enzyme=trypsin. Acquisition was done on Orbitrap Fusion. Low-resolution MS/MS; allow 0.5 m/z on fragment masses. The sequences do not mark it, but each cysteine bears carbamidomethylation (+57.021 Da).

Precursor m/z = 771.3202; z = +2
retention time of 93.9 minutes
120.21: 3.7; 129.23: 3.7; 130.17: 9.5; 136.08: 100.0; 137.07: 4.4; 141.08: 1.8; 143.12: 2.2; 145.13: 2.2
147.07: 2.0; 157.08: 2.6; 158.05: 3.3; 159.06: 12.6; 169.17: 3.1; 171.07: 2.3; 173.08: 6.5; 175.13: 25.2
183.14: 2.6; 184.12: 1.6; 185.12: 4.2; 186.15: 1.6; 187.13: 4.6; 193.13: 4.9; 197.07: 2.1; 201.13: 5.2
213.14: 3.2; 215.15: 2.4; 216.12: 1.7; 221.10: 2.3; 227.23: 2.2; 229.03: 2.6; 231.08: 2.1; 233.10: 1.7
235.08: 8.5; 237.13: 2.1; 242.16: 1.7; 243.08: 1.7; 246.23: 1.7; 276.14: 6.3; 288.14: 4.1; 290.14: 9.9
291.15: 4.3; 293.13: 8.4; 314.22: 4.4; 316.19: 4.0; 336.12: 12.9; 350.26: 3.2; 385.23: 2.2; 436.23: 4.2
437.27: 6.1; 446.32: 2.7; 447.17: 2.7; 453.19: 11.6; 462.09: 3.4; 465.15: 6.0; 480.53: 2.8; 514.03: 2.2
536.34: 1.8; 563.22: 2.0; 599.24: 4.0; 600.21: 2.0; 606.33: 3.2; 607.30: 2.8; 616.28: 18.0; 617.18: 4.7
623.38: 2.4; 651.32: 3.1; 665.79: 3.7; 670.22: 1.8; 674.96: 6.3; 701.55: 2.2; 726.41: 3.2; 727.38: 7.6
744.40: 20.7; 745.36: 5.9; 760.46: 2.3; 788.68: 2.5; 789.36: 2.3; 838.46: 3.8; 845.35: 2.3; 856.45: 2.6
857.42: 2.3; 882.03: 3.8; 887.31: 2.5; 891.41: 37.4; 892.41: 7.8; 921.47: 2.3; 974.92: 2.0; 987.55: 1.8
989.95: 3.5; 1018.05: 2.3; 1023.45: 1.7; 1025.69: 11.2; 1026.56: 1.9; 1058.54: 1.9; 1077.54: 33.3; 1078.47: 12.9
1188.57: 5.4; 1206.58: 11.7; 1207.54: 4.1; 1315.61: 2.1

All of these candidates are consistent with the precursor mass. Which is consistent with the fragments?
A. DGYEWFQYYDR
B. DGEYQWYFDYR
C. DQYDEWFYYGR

The answer is A, DGYEWFQYYDR. Ion matches (b and y): 13 for A, 6 for B and 4 for C.

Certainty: 99%
Fragment ions: 120.21 immonium F, 136.08 immonium Y, 145.13 a2, 157.08 y1-H2O, 158.05 y1-NH3, 159.06 immonium W, 173.08 b2, 175.13 y1, 290.14 y2, 336.12 b3, 436.23 y3-NH3, 453.19 y3, 465.15 b4, 599.24 y4-NH3, 600.21 y4-NH3 isotope, 616.28 y4, 617.18 y4 isotope, 651.32 b5, 726.41 y5-H2O, 727.38 y5-NH3, 744.40 y5, 745.36 y5 isotope, 891.41 y6, 892.41 y6 isotope, 1077.54 y7, 1078.47 y7 isotope, 1188.57 y8-H2O, 1206.58 y8, 1207.54 y8 isotope